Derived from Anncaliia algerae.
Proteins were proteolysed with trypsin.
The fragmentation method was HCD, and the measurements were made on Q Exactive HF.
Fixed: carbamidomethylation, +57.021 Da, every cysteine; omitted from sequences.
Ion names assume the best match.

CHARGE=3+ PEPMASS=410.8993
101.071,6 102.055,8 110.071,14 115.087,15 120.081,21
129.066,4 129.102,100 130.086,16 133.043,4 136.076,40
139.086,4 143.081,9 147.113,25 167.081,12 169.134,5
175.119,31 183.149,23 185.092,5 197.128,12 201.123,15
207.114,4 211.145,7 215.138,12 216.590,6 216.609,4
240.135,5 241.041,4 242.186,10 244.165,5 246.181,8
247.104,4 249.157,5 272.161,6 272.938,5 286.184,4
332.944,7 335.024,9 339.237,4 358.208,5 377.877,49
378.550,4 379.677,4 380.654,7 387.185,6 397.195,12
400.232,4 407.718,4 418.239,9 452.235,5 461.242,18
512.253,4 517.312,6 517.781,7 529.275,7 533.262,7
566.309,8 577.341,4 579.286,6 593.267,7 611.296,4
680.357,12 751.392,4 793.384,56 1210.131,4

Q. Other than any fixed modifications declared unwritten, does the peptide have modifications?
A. None.

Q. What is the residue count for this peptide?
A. Residues: 10.

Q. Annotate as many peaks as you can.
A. 175.119 -> y_1 +R, 418.239 -> y_3 +KD, 533.262 -> y_4 +D, 793.384 -> y_6 +PY, 397.195 -> y_6^2, 461.242 -> y_7^2 +K, 517.781 -> y_8^2 +L, 566.309 -> y_9^2 +P, 377.877 -> y_9^3, 197.128 -> b_2 +VP, 400.232 -> y_3-H2O, 452.235 -> y_7-H2O^2, 211.145 -> b_4-NH3^2, 169.134 -> a_2, 339.237 -> internal PLK, 136.076 -> immonium Y

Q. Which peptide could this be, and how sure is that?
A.
  VPLKPYDKDR 99%